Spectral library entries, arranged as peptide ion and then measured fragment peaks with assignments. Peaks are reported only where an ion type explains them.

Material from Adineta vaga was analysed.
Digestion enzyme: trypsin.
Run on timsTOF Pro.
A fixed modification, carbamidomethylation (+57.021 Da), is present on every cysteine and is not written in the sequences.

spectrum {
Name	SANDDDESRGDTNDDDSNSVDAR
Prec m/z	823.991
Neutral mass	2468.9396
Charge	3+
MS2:
pico 818.316 intens. 100 <precursor-NH3+++>
pico 1156.441 intens. 79 <y(21)++>
pico 771.299 intens. 66 <y(21)+++>
pico 863.377 intens. 64 <y(8)>
pico 748.358 intens. 64 <y(7)>
pico 817.987 intens. 55 <precursor-H2O+++>
pico 661.326 intens. 49 <y(6)>
pico 1099.419 intens. 49 <y(20)++>
pico 1041.905 intens. 44 <y(19)++>
pico 547.285 intens. 41 <y(5)>
pico 978.411 intens. 39 <y(9)>
pico 984.393 intens. 35 <y(18)++>
pico 862.359 intens. 34 <y(16)++>
pico 1093.439 intens. 29 <y(10)>
pico 746.776 intens. 29 <b(14)++>
pico 388.148 intens. 23 <b(4)>
pico 246.155 intens. 23 <y(2)>
pico 804.286 intens. 21 <b(15)++>
pico 654.770 intens. 21 <y(12)++>
pico 795.307 intens. 20 <y(22)+++ iso1>
pico 689.265 intens. 20 <b(13)++>
pico 503.174 intens. 19 <b(5)>
pico 460.254 intens. 19 <y(4)>
pico 861.802 intens. 19 <b(16)++>
pico 1147.931 intens. 18 <y(21)-NH3++>
pico 926.882 intens. 18 <y(17)++>
pico 361.183 intens. 17 <y(3)>
pico 1033.396 intens. 14 <y(19)-NH3++>
pico 990.378 intens. 14 <b(9)>
pico 632.240 intens. 14 <b(12)++>
pico 1162.425 intens. 14 <b(11)>
pico 604.247 intens. 14 <y(11)++>
pico 618.202 intens. 12 <b(6)>
pico 1112.901 intens. 12 <b(21)++>
pico 818.842 intens. 12 <y(15)++>
pico 740.794 intens. 11 <y(14)++>
pico 794.979 intens. 11 <y(22)+++>
pico 905.323 intens. 11 <b(17)++>
pico 680.753 intens. 10 <b(13)-NH3++>
pico 1207.480 intens. 10 <y(11)>
pico 1090.914 intens. 9 <y(20)-NH3++>
pico 486.147 intens. 9 <b(5)-NH3>
pico 795.780 intens. 8 <b(15)-NH3++>
pico 896.809 intens. 8 <b(17)-NH3++>
pico 730.219 intens. 8 <b(7)-NH3>
pico 1147.434 intens. 8 <y(21)-H2O++>
pico 853.850 intens. 7 <y(16)-NH3++>
pico 962.339 intens. 7 <b(18)++>
pico 460.131 intens. 7 <internal NDDD>
pico 345.103 intens. 6 <internal NDD>
}
Match confidence: very high, 99%

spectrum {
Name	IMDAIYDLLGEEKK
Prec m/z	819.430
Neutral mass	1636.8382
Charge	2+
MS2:
pico 1094.573 intens. 100 <y(9)>
pico 431.197 intens. 80 <b(4)>
pico 590.315 intens. 68 <y(5)>
pico 931.508 intens. 53 <y(8)>
pico 816.485 intens. 44 <y(7)>
pico 703.398 intens. 44 <y(6)>
pico 360.159 intens. 42 <b(3)>
pico 697.365 intens. 36 <y(12)++>
pico 1207.657 intens. 34 <y(10)>
pico 763.389 intens. 33 <y(13)++ iso1>
pico 1393.724 intens. 26 <y(12)>
pico 822.369 intens. 26 <b(7)>
pico 516.286 intens. 26 <a(5)>
pico 403.201 intens. 25 <a(4)>
pico 762.884 intens. 23 <y(13)++>
pico 318.111 intens. 23 <internal MDA>
pico 300.156 intens. 22 <internal DAI>
pico 544.280 intens. 21 <b(5)>
pico 217.136 intens. 12 <a(2)>
pico 1278.698 intens. 11 <y(11)>
pico 245.132 intens. 11 <b(2)>
pico 413.242 intens. 11 <internal LLGE>
pico 463.217 intens. 9 <internal DAIY>
pico 639.856 intens. 9 <y(11)++>
pico 247.074 intens. 8 <internal MD>
pico 392.184 intens. 8 <internal IYD>
pico 707.350 intens. 7 <b(6)>
pico 679.346 intens. 6 <a(6)>
pico 404.251 intens. 6 <y(3)>
pico 386.241 intens. 5 <y(3)-H2O>
}
Match confidence: very high, 99%